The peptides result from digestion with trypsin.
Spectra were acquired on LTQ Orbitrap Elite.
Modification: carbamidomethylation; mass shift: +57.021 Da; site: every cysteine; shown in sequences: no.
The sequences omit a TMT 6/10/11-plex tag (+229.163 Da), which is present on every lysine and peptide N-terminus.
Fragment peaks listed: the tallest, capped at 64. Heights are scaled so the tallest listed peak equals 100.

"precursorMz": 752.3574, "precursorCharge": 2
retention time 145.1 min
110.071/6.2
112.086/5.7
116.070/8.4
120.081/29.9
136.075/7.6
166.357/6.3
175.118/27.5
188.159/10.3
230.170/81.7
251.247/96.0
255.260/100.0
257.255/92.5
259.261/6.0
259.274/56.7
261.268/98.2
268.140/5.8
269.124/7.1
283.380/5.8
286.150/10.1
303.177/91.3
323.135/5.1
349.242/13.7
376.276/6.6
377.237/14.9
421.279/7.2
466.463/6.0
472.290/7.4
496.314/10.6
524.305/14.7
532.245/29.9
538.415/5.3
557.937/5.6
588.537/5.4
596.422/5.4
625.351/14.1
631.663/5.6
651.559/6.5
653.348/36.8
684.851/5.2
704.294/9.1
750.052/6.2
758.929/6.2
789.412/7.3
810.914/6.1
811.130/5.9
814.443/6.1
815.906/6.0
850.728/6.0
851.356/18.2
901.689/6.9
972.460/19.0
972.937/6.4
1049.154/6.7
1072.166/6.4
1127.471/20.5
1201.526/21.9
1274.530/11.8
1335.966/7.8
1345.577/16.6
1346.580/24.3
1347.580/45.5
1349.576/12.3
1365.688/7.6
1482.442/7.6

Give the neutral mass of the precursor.
From (m/z − 1.00728) × 2 we get 1502.700 Da.

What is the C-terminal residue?
Arginine (R)

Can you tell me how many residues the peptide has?
10 residues in total.

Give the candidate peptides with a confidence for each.
FFEFGDNDQR (confidence 0.99)

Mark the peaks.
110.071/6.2 [none]
112.086/5.7 [R-NH3 immonium]
116.070/8.4 [none]
120.081/29.9 [F immonium]
136.075/7.6 [none]
166.357/6.3 [none]
175.118/27.5 [y1]
188.159/10.3 [none]
230.170/81.7 [cleaved tag]
251.247/96.0 [none]
255.260/100.0 [none]
257.255/92.5 [none]
259.261/6.0 [none]
259.274/56.7 [none]
261.268/98.2 [none]
268.140/5.8 [none]
269.124/7.1 [none]
283.380/5.8 [none]
286.150/10.1 [y2-NH3]
303.177/91.3 [y2]
323.135/5.1 [none]
349.242/13.7 [a1]
376.276/6.6 [none]
377.237/14.9 [b1]
421.279/7.2 [none]
466.463/6.0 [none]
472.290/7.4 [none]
496.314/10.6 [a2]
524.305/14.7 [b2]
532.245/29.9 [y4]
538.415/5.3 [none]
557.937/5.6 [none]
588.537/5.4 [none]
596.422/5.4 [none]
625.351/14.1 [a3]
631.663/5.6 [none]
651.559/6.5 [none]
653.348/36.8 [b3]
684.851/5.2 [none]
704.294/9.1 [y6]
750.052/6.2 [none]
758.929/6.2 [none]
789.412/7.3 [none]
810.914/6.1 [none]
811.130/5.9 [none]
814.443/6.1 [none]
815.906/6.0 [none]
850.728/6.0 [none]
851.356/18.2 [y7]
901.689/6.9 [none]
972.460/19.0 [b6]
972.937/6.4 [none]
1049.154/6.7 [none]
1072.166/6.4 [none]
1127.471/20.5 [y9]
1201.526/21.9 [b8]
1274.530/11.8 [none]
1335.966/7.8 [none]
1345.577/16.6 [none]
1346.580/24.3 [none]
1347.580/45.5 [none]
1349.576/12.3 [none]
1365.688/7.6 [none]
1482.442/7.6 [none]

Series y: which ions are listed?
y1, y2, y4, y6, y7 and y9.

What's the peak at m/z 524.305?
The annotation at m/z 524.305 is b2, which stands for the first 2 residues (FF), charge 1+.

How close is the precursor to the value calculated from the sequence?
The error is +0.6 ppm relative to the theoretical m/z of 752.3569.